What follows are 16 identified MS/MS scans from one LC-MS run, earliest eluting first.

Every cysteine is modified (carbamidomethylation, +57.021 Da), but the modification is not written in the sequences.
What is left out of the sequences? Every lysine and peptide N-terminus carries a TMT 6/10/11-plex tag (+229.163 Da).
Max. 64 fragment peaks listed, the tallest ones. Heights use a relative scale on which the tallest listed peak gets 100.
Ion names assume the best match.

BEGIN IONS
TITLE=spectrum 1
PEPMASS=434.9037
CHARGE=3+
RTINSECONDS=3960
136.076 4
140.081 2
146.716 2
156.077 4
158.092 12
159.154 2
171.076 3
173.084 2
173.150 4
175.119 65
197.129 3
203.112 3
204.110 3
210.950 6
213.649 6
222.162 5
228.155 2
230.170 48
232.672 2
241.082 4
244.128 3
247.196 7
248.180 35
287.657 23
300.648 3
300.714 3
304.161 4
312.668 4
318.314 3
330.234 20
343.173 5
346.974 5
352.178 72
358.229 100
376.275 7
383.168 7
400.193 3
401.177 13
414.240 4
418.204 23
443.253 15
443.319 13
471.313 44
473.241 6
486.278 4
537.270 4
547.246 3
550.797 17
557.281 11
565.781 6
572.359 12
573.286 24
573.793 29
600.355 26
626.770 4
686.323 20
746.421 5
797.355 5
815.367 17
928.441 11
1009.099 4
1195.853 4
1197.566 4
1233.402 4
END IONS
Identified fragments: 175.119 y1; 304.161 y2; 418.204 y3; 287.657 y4++; 352.178 y5++; 473.241 y7++; 358.229 b1; 471.313 b2; 600.355 b3; 443.253 b5++; 158.092 y1-NH3; 400.193 y3-H2O; 401.177 y3-NH3; 557.281 y4-NH3; 686.323 y5-NH3; 343.173 y5-H2O++; 815.367 y6-NH3; 928.441 y7-NH3; 330.234 a1; 443.319 a2; 572.359 a3; 230.170 intact tag
Top hit: QIEERNER 99%

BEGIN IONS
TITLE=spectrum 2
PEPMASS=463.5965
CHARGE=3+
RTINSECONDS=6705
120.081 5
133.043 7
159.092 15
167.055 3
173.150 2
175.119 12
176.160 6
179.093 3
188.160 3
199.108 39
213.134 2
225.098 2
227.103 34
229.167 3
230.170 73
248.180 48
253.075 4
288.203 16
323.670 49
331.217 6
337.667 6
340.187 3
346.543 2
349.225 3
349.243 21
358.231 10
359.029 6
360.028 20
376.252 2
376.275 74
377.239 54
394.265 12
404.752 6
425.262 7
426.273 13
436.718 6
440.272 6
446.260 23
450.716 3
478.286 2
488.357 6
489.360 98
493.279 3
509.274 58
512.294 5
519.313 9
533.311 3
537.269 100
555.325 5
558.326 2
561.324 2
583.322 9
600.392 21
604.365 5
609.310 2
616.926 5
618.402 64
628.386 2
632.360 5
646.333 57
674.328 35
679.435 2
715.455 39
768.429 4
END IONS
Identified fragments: 376.275 y1; 489.360 y2; 618.402 y3; 715.455 y4; 358.231 y4++; 377.239 b1; 537.269 b2; 674.328 b3; 337.667 b3++; 450.716 b5++; 600.392 y3-H2O; 349.225 y4-H2O++; 349.243 a1; 509.274 a2; 646.333 a3; 199.108 int. PE-CO; 227.103 int. PE; 340.187 int. PEL; 120.081 immonium F; 133.043 immonium C(cam); 230.170 intact tag
Top hit: FCHPELK 99%

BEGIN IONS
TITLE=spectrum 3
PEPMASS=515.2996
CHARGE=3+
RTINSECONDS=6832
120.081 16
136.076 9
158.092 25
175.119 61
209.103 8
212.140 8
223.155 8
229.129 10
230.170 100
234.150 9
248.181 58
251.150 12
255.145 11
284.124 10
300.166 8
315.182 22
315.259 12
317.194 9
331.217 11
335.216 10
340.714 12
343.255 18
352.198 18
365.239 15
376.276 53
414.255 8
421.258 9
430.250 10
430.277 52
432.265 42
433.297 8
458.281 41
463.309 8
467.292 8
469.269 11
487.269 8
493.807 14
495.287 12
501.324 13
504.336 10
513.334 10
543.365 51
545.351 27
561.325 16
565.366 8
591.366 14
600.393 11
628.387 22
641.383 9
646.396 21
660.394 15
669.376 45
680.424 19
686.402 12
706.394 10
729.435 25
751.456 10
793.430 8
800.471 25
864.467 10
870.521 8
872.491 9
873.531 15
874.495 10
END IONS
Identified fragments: 175.119 y1; 317.194 y3; 430.277 y4; 543.365 y5; 680.424 y6; 340.714 y6++; 751.456 y7; 331.217 b1; 432.265 b2; 545.351 b3; 646.396 b4; 793.430 b5; 864.467 b6; 158.092 y1-NH3; 229.129 y2-NH3; 300.166 y3-NH3; 414.255 b2-H2O; 628.387 b4-H2O; 729.435 b5-CH4SO; 800.471 b6-CH4SO; 230.170 intact tag
Top hit: TTITM[+15.9949]AHLLAAR 99%

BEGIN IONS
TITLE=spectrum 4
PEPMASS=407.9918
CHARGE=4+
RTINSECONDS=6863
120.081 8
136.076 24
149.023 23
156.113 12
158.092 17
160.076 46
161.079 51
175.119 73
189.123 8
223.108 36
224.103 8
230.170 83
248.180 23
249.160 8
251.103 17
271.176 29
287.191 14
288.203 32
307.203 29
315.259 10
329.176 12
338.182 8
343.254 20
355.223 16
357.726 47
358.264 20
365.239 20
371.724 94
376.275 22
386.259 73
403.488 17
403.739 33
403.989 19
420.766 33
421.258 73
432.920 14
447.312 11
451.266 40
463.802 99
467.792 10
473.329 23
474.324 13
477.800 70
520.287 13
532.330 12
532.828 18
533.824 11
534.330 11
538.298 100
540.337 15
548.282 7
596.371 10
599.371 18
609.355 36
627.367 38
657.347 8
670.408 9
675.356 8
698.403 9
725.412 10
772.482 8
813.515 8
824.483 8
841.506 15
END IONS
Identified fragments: 175.119 y1; 288.203 y2; 451.266 y3; 538.298 y4; 675.356 y5; 338.182 y5++; 343.254 b1; 307.203 b3++; 371.724 b4++; 841.506 b5; 421.258 b5++; 477.800 b6++; 158.092 y1-NH3; 271.176 y2-NH3; 520.287 y4-H2O; 657.347 y5-H2O; 329.176 y5-H2O++; 596.371 b3-NH3; 725.412 b4-NH3; 824.483 b5-NH3; 315.259 a1; 813.515 a5; 403.488 parent-H2O++++; 403.739 parent-NH3++++; 223.108 int. SY-CO; 251.103 int. SY; 136.076 immonium Y; 230.170 intact tag; 403.989 parent-NH3++++ isotope
Top hit: INREVLHSYLR 99%

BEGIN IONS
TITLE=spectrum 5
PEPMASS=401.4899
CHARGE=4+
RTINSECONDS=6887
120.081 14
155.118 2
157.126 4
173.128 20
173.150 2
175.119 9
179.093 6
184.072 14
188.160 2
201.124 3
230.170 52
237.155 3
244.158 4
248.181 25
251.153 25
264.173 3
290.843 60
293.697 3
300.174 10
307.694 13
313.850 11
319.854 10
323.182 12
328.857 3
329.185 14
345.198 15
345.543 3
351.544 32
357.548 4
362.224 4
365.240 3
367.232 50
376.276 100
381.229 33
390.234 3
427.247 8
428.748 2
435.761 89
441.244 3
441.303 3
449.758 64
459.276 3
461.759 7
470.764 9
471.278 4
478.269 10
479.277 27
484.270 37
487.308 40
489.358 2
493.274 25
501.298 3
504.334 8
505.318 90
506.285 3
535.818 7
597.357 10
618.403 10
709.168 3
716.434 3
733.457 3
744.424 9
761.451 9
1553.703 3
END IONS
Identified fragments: 376.276 y1; 505.318 y2; 618.403 y3; 345.198 b1; 501.298 b2; 251.153 b2++; 307.694 b3++; 761.451 b4; 381.229 b4++; 449.758 b5++; 300.174 b5+++; 493.274 b6++; 329.185 b6+++; 487.308 y2-H2O; 244.158 y2-H2O++; 484.270 b2-NH3; 597.357 b3-NH3; 744.424 b4-NH3; 441.244 b5-NH3++; 733.457 a4; 173.128 int. SL-CO; 201.124 int. SL; 120.081 immonium F; 230.170 intact tag
Top hit: DRLFHSLEK 99%

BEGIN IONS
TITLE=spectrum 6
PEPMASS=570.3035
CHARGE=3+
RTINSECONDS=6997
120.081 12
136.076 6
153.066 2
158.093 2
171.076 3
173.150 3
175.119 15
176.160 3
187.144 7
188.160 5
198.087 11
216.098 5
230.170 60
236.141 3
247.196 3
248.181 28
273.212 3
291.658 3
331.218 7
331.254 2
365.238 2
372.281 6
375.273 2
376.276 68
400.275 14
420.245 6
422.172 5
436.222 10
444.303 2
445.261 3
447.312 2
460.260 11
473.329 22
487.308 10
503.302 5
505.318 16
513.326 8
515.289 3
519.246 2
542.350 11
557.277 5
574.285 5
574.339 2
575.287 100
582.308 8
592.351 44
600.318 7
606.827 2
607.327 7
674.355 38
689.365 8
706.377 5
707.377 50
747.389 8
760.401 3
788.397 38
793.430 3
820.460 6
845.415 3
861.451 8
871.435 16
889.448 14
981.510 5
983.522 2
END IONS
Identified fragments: 376.276 y1; 505.318 y2; 592.351 y3; 707.377 y4; 820.460 y5; 331.218 b1; 460.260 b2; 575.287 b3; 674.355 b4; 788.397 b5; 889.448 b6; 487.308 y2-H2O; 574.339 y3-H2O; 689.365 y4-H2O; 557.277 b3-H2O; 871.435 b6-H2O; 760.401 a5; 861.451 a6; 198.087 int. NT-H2O; 216.098 int. NT; 230.170 intact tag
Top hit: TEDVNTLDSEK 99%

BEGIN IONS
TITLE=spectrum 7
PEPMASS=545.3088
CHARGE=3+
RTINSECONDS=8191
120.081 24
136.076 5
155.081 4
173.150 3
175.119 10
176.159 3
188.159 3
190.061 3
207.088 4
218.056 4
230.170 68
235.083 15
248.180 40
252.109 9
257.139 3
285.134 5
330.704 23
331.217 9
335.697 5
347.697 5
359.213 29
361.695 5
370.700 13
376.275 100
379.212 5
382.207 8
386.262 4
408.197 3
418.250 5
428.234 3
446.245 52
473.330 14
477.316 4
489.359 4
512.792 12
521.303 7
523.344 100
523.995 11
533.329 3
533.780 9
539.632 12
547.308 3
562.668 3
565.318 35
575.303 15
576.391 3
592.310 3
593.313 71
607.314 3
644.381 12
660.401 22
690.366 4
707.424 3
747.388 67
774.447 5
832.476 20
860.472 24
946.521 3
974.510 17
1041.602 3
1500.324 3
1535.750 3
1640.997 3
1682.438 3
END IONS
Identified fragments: 376.275 y1; 523.344 y2; 660.401 y3; 330.704 y3++; 774.447 y4; 1041.602 y7; 521.303 y7++; 359.213 b1; 446.245 b2; 593.313 b3; 690.366 b4; 747.388 b5; 860.472 b6; 974.510 b7; 379.212 y4-NH3++; 512.792 y7-NH3++; 428.234 b2-H2O; 575.303 b3-H2O; 331.217 a1; 418.250 a2; 565.318 a3; 832.476 a6; 946.521 a7; 539.632 parent-NH3+++; 155.081 int. PG; 252.109 int. NH; 257.139 int. HF-CO; 285.134 int. HF; 382.207 int. PGLN; 120.081 immonium F; 230.170 intact tag
Top hit: ESFPGLNHFK 99%

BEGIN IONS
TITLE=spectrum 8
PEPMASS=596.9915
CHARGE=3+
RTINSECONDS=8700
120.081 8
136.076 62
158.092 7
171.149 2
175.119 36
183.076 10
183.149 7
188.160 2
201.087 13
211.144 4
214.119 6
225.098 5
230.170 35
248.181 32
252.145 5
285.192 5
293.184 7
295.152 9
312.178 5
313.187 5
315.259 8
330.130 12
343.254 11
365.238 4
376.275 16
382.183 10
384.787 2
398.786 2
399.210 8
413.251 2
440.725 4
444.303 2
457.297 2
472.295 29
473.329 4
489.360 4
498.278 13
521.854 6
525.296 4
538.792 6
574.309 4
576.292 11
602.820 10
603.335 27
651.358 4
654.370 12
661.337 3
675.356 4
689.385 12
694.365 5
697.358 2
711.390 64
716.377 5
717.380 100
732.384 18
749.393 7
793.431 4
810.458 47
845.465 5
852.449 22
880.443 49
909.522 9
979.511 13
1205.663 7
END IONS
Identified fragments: 175.119 y1; 312.178 y2; 399.210 y3; 498.278 y4; 654.370 y6; 711.390 y7; 810.458 y8; 909.522 y9; 343.254 b1; 472.295 b2; 603.335 b3; 717.380 b4; 880.443 b5; 979.511 b6; 158.092 y1-NH3; 295.152 y2-NH3; 382.183 y3-NH3; 694.365 y7-NH3; 793.431 y8-NH3; 315.259 a1; 444.303 a2; 689.385 a4; 852.449 a5; 214.119 int. VGG; 225.098 int. SH; 313.187 int. VVGG; 136.076 immonium Y; 230.170 intact tag
Top hit: LEMNYVVGGVVSHR 99%

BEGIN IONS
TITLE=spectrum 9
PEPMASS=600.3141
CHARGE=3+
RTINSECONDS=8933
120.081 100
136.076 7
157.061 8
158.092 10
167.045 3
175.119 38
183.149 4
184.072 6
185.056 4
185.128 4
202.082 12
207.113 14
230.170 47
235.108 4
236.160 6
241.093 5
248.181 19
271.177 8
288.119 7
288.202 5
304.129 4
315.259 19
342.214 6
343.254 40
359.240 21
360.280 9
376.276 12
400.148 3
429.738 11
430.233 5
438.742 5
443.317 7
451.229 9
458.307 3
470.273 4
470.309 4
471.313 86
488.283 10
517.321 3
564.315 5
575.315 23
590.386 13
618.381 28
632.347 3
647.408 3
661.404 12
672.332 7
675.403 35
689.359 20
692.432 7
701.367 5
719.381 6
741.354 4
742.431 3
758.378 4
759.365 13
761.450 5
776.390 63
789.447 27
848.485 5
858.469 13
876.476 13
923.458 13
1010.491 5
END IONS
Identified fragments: 175.119 y1; 288.202 y2; 359.240 y3; 488.283 y4; 575.315 y5; 689.359 y6; 776.390 y7; 923.458 y8; 1010.491 y9; 343.254 b1; 471.313 b2; 618.381 b3; 675.403 b4; 789.447 b5; 876.476 b6; 158.092 y1-NH3; 271.177 y2-NH3; 342.214 y3-NH3; 470.273 y4-H2O; 672.332 y6-NH3; 758.378 y7-H2O; 759.365 y7-NH3; 858.469 b6-H2O; 315.259 a1; 443.317 a2; 590.386 a3; 647.408 a4; 761.450 a5; 848.485 a6; 184.072 int. NS-H2O; 185.128 int. AL; 202.082 int. NS; 207.113 int. SF-CO; 235.108 int. SF; 288.119 int. SEA; 120.081 immonium F; 230.170 intact tag
Top hit: IQFGNSFSNSEALR 99%

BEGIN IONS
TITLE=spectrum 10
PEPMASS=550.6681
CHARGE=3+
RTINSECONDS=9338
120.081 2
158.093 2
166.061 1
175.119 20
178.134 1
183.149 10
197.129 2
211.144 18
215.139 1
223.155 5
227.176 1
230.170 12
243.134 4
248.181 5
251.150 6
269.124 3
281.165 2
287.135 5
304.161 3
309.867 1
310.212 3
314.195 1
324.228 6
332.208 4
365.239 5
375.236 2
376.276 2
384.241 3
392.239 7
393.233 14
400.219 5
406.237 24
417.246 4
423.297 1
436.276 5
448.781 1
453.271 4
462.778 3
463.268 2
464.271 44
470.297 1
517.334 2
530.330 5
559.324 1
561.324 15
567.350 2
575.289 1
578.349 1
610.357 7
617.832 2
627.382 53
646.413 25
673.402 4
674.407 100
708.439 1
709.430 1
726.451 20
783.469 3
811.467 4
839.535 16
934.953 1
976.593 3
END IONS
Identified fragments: 175.119 y1; 304.161 y2; 417.246 y3; 530.330 y4; 627.382 y5; 314.195 y5++; 726.451 y6; 839.535 y7; 976.593 y8; 393.233 b1; 464.271 b2; 561.324 b3; 674.407 b4; 811.467 b5; 406.237 b5++; 462.778 b6++; 158.093 y1-NH3; 287.135 y2-NH3; 400.219 y3-NH3; 610.357 y5-NH3; 708.439 y6-H2O; 709.430 y6-NH3; 365.239 a1; 436.276 a2; 646.413 a4; 783.469 a5; 183.149 int. PL-CO; 197.129 int. VP; 211.144 int. PL; 215.139 int. IE-CO; 223.155 int. LH-CO; 227.176 int. LI; 243.134 int. IE; 251.150 int. LH; 310.212 int. LVP; 324.228 int. PLI; 423.297 int. LVPL; 453.271 int. PLIE; 230.170 intact tag
Top hit: YAPLHLVPLIER 99%

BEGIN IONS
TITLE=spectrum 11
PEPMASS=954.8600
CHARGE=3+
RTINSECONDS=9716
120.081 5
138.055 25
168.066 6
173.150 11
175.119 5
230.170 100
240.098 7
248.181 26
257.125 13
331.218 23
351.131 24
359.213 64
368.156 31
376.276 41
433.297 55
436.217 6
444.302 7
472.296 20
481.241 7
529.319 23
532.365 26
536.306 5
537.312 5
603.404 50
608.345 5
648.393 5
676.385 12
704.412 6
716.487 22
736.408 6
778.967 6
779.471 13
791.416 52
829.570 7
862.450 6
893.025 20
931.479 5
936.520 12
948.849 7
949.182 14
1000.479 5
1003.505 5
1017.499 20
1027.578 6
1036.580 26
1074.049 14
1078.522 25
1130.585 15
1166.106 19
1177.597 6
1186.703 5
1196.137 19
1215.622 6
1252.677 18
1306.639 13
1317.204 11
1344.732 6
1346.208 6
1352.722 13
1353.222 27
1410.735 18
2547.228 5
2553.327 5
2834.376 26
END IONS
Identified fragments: 376.276 y1; 433.297 y2; 532.365 y3; 603.404 y4; 716.487 y5; 829.570 y6; 1186.703 y9; 778.967 y12++; 893.025 y14++; 1036.580 y17++; 1196.137 y20++; 1252.677 y21++; 359.213 b1; 472.296 b2; 529.319 b3; 676.385 b4; 791.416 b5; 862.450 b6; 1078.522 b8; 1177.597 b9; 1306.639 b10; 1017.499 b16++; 1074.049 b17++; 1130.585 b18++; 1166.106 b19++; 1027.578 y17-H2O++; 931.479 b7-H2O; 331.218 a1; 444.302 a2; 648.393 a4; 948.849 parent-H2O+++; 949.182 parent-NH3+++; 120.081 immonium F; 230.170 intact tag
Top hit: ELGFDASEVELTRNNELIAVGK 99%

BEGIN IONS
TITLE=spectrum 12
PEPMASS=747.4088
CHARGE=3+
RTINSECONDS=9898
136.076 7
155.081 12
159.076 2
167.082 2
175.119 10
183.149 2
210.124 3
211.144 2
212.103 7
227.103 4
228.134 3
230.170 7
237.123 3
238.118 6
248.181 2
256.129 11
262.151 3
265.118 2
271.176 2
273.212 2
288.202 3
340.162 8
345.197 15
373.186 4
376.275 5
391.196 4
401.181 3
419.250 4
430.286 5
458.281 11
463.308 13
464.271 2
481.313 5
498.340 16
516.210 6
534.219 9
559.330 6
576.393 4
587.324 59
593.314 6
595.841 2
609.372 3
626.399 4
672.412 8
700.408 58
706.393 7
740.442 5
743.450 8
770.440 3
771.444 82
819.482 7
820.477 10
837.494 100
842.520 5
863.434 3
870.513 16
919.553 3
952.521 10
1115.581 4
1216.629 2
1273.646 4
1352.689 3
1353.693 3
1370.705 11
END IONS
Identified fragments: 175.119 y1; 288.202 y2; 498.340 y4; 626.399 y5; 740.442 y6; 837.494 y7; 419.250 y7++; 952.521 y8; 1115.581 y9; 1216.629 y10; 1273.646 y11; 1370.705 y12; 345.197 b1; 458.281 b2; 587.324 b3; 700.408 b4; 771.444 b5; 870.513 b6; 271.176 y2-NH3; 481.313 y4-NH3; 609.372 y5-NH3; 1352.689 y12-H2O; 430.286 a2; 559.330 a3; 672.412 a4; 743.450 a5; 842.520 a6; 155.081 int. PG; 159.076 int. GT; 183.149 int. PI-CO; 211.144 int. PI; 212.103 int. PN; 237.123 int. TY-CO; 238.118 int. PGT-H2O; 256.129 int. PGT; 265.118 int. TY; 340.162 int. PNQ; 534.219 int. PGTYD; 136.076 immonium Y; 230.170 intact tag; 1353.693 y12-H2O isotope
Top hit: DLELAVPGTYDPNQPIIR 99%

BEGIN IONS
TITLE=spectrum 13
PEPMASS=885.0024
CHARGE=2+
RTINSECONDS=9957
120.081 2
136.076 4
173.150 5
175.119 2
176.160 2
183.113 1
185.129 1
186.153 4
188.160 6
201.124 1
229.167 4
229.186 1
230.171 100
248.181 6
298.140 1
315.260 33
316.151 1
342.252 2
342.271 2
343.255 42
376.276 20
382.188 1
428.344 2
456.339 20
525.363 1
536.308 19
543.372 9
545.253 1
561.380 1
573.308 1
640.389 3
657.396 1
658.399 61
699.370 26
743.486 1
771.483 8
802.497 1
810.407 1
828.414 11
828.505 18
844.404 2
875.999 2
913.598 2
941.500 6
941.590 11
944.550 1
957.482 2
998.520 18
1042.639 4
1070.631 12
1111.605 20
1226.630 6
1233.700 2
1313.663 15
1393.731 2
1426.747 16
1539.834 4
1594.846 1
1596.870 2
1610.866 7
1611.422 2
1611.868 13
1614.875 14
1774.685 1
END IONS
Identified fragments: 376.276 y1; 536.308 y2; 699.370 y3; 828.414 y4; 941.500 y5; 998.520 y6; 1111.605 y7; 1226.630 y8; 1313.663 y9; 1426.747 y10; 343.255 b1; 456.339 b2; 543.372 b3; 658.399 b4; 771.483 b5; 828.505 b6; 941.590 b7; 1070.631 b8; 1233.700 b9; 1393.731 b10; 810.407 y4-H2O; 525.363 b3-H2O; 640.389 b4-H2O; 315.260 a1; 428.344 a2; 743.486 a5; 913.598 a7; 1042.639 a8; 875.999 parent-H2O++; 183.113 int. LS-H2O; 201.124 int. LS; 298.140 int. LSD-H2O; 316.151 int. LSD; 136.076 immonium Y; 230.171 intact tag
Top hit: ILSDIGLEYCK 99%

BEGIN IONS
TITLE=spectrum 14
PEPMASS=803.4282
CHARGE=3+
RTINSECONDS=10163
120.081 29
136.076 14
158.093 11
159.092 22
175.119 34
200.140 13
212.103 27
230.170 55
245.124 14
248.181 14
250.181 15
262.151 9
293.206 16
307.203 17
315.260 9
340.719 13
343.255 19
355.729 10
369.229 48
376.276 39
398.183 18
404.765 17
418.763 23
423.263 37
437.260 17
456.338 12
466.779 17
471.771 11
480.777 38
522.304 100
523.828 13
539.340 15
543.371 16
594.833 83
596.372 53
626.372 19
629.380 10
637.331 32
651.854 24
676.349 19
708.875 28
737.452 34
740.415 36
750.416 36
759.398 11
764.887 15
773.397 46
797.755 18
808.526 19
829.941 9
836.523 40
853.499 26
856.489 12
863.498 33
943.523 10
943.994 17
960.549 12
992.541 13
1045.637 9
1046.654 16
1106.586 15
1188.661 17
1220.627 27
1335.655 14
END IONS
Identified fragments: 175.119 y1; 262.151 y2; 522.304 y4; 637.331 y5; 750.416 y6; 863.498 y7; 992.541 y8; 1106.586 y9; 1220.627 y10; 1335.655 y11; 343.255 b1; 250.181 b2++; 307.203 b3++; 355.729 b4++; 437.260 b5++; 960.549 b6; 480.777 b6++; 1188.661 b8; 594.833 b8++; 651.854 b9++; 708.875 b10++; 773.397 b11++; 829.941 b12++; 943.994 b14++; 158.093 y1-NH3; 245.124 y2-NH3; 596.372 b3-NH3; 856.489 b5-NH3; 943.523 b6-NH3; 471.771 b6-H2O++; 764.887 b11-NH3++; 315.260 a1; 797.755 parent-NH3+++; 212.103 int. NP; 120.081 immonium F; 136.076 immonium Y; 230.170 intact tag
Top hit: LRNPYSIDNNELLDFLSR 99%
Likely also present: LLSHGVPLPNWLINSYK (3+, m/z 803.81): 376.276 y1; 456.338 b2; 539.340 y2; 543.371 b3; 626.372 y3; 737.452 b5; 740.415 y4; 836.523 b6; 853.499 y5; 1046.654 b8

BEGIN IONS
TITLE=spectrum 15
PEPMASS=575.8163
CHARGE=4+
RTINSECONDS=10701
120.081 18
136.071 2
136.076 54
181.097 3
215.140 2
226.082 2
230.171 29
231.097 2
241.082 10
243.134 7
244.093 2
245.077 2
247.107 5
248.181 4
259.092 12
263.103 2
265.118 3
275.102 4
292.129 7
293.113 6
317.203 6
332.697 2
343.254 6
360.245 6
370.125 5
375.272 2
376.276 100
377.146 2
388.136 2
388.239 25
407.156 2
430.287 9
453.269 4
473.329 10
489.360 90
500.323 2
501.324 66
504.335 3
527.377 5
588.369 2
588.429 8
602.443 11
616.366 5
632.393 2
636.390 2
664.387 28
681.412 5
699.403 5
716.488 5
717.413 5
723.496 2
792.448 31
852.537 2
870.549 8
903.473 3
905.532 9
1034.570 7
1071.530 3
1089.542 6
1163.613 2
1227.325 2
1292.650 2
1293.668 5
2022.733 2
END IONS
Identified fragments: 376.276 y1; 489.360 y2; 602.443 y3; 716.488 y4; 317.203 b1; 388.239 b2; 501.324 b3; 664.387 b4; 792.448 b5; 905.532 b6; 1034.570 b7; 1163.613 b8; 1292.650 b9; 360.245 a2; 473.329 a3; 636.390 a4; 215.140 int. LE-CO; 226.082 int. EN-H2O; 231.097 int. EE-CO; 241.082 int. EE-H2O; 243.134 int. LE; 244.093 int. EN; 259.092 int. EE; 265.118 int. EY-CO; 275.102 int. EY-H2O; 292.129 int. YQ; 293.113 int. EY; 370.125 int. EEE-H2O; 388.136 int. EEE; 407.156 int. YEN; 136.076 immonium Y; 230.171 intact tag
Top hit: SAIYQLEEEYENLLK 99%

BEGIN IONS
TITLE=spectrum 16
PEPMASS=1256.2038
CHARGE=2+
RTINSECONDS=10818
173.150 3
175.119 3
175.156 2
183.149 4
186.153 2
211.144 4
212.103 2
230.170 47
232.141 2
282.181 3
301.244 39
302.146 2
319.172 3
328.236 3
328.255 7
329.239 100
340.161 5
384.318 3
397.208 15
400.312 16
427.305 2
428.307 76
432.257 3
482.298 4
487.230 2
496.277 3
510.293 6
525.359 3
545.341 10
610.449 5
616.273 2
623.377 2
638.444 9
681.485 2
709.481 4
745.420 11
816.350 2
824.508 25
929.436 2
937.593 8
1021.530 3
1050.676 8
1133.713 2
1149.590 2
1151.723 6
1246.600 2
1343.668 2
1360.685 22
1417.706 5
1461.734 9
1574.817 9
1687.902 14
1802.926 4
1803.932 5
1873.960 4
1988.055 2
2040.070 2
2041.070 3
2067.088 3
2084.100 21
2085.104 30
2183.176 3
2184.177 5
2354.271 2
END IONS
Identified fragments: 175.119 y1; 232.141 y2; 319.172 y3; 432.257 y4; 545.341 y5; 745.420 y7; 1021.530 y9; 1149.590 y10; 1360.685 y12; 1461.734 y13; 1574.817 y14; 1687.902 y15; 1802.926 y16; 1873.960 y17; 2084.100 y19; 2183.176 y20; 329.239 b1; 428.307 b2; 525.359 b3; 638.444 b4; 709.481 b5; 824.508 b6; 937.593 b7; 1050.676 b8; 1151.723 b9; 302.146 y3-NH3; 1246.600 y11-NH3; 1343.668 y12-NH3; 2067.088 y19-NH3; 1133.713 b9-H2O; 301.244 a1; 400.312 a2; 610.449 a4; 681.485 a5; 183.149 int. PL-CO; 211.144 int. PL; 212.103 int. PN; 282.181 int. PLA; 340.161 int. PNQ; 397.208 int. PLAD; 487.230 int. PNQF; 510.293 int. PLADI; 616.273 int. PNQFE; 623.377 int. PLADII; 230.170 intact tag; 1803.932 y16 isotope; 2085.104 y19 isotope; 2184.177 y20 isotope
Top hit: VVPLADIITPNQFEAELLSGR 99%

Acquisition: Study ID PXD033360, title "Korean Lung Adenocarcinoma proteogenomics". Sample source (organism): Homo sapiens. Sample details: material: lung tissue; clinical group: never-smoker lung adenocarcinoma without EGFR or ALK alteration; extract: tryptic peptides, high-pH reversed-phase fraction, global proteome; fraction: 9. Cleavage enzyme: trypsin. The fragmentation method was HCD, and the measurements were made on Q Exactive.